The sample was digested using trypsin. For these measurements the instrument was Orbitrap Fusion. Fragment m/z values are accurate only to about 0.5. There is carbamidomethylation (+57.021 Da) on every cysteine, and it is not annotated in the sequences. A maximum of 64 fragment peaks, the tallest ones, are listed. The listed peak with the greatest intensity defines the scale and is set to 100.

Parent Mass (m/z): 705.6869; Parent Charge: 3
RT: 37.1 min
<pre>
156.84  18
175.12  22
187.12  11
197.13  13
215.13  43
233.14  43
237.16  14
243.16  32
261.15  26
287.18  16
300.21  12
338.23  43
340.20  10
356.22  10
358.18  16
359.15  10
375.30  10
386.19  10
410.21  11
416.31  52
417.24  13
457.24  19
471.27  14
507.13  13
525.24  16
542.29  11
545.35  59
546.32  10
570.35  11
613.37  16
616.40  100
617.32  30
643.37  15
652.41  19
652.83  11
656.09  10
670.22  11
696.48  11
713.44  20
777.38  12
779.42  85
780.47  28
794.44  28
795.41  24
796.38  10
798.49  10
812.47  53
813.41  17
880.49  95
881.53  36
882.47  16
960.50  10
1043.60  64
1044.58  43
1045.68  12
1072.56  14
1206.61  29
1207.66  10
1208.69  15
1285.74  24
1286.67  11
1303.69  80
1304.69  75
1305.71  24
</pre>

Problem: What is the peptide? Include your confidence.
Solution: EILADGNVPYYTYAEGAIR
Assignment confidence: 0.99

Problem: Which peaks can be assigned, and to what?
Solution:
- 175.12: y1
- 416.31: y4
- 545.35: y5
- 616.40: y6
- 779.42: y7
- 880.49: y8
- 1043.60: y9
- 1206.61: y10
- 1303.69: y11
- 652.41: y11^2+
- 243.16: b2
- 356.22: b3
- 542.29: b5
- 713.44: b7
- 812.47: b8
- 1072.56: b10
- 643.37: y11-H2O^2+
- 338.23: b3-H2O
- 794.44: b8-H2O
- 215.13: a2
- 417.24: y4 13C
- 546.32: y5 13C
- 617.32: y6 13C
- 780.47: y7 13C
- 813.41: b8 13C
- 881.53: y8 13C
- 1044.58: y9 13C
- 1207.66: y10 13C
- 1304.69: y11 13C